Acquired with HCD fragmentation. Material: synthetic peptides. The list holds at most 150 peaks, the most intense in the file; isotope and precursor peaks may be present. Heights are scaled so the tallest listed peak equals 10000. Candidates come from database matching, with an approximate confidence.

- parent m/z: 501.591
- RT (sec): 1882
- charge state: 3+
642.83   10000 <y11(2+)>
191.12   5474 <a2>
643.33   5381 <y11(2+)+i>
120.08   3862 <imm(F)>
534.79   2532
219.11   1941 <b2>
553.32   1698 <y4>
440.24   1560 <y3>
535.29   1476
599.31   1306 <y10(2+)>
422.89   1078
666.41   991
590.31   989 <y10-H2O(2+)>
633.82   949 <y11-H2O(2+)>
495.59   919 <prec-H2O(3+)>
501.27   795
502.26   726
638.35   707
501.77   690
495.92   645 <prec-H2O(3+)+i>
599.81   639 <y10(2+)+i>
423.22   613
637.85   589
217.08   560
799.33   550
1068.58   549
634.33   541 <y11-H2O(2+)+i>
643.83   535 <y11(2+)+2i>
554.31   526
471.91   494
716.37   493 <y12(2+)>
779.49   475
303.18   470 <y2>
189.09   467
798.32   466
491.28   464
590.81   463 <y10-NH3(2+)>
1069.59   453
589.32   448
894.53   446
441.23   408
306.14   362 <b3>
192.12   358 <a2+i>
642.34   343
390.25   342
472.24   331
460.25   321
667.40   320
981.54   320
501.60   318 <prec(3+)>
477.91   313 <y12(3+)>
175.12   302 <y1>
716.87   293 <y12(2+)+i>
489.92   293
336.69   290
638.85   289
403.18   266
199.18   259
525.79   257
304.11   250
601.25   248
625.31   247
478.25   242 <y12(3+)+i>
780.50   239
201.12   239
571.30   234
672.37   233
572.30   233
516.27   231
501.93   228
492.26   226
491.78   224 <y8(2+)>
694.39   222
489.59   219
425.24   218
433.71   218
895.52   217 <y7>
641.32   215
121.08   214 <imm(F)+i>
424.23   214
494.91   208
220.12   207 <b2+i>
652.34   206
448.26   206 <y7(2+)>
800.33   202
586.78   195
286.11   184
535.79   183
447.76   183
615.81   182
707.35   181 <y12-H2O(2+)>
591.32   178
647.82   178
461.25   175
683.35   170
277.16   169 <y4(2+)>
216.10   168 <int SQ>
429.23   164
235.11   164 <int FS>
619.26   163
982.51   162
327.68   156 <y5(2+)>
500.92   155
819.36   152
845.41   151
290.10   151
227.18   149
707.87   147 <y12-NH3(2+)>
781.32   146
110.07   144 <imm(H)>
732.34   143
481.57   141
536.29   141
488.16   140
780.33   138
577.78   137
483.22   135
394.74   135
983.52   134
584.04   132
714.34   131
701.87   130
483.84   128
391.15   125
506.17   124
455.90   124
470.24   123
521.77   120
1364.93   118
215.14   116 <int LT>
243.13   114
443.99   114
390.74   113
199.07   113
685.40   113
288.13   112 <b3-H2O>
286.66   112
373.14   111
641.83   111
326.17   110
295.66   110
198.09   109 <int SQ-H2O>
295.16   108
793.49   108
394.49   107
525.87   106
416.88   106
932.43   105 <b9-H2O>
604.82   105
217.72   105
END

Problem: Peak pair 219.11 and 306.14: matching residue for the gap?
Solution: Measured gap 87.03 versus residue mass 87.03: a match to serine (S).

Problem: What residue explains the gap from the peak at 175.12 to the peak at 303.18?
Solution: The observed gap, 128.06, agrees with the residue mass of glutamine (Q), 128.06.

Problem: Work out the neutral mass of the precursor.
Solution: (m/z − 1.00728) × 3 = 1501.751 Da.

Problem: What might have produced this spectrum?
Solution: AFSQSSQLTLHQR
Confidence: good